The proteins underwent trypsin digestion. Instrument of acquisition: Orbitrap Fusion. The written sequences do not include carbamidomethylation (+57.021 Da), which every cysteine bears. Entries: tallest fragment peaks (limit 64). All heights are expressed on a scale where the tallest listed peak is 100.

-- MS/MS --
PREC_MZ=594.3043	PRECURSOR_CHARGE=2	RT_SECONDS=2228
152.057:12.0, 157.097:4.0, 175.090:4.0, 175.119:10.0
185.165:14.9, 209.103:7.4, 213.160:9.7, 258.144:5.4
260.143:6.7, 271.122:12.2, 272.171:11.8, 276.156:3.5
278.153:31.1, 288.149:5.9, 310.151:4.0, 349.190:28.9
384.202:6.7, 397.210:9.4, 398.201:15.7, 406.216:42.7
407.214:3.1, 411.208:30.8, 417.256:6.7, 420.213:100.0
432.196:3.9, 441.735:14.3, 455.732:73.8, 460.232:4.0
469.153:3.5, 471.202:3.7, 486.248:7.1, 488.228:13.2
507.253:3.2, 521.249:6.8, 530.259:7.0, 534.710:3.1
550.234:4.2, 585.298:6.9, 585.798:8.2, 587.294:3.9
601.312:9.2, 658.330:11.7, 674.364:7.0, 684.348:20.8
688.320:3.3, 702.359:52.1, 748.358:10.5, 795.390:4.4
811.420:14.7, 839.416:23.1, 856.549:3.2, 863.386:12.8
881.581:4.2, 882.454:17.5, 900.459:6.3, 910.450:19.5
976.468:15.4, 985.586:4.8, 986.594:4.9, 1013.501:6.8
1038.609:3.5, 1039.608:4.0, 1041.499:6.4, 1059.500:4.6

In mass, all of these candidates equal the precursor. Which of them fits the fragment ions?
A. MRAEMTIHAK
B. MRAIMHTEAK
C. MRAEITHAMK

MRAEITHAMK, choice C. b and y ions matched: 5 for A, 5 for B and 15 for C.

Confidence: very strong, 99%
Annotation:
- 209.103: int(HA)
- 260.143: y2-H2O
- 271.122: b2-NH3
- 278.153: y2
- 288.149: b2
- 310.151: int(THA)
- 349.190: y3
- 411.208: b7-H2O++
- 420.213: b7++
- 455.732: b8++
- 460.232: a4
- 471.202: b4-NH3
- 486.248: y4
- 488.228: b4
- 521.249: b9++
- 585.298: precursor-H2O++
- 585.798: precursor-H2O++ iso1
- 587.294: y5
- 601.312: b5
- 674.364: a6
- 684.348: b6-H2O
- 702.359: b6
- 811.420: a7
- 839.416: b7
- 882.454: y8-H2O
- 900.459: y8
- 910.450: b8
- 1013.501: a9
- 1041.499: b9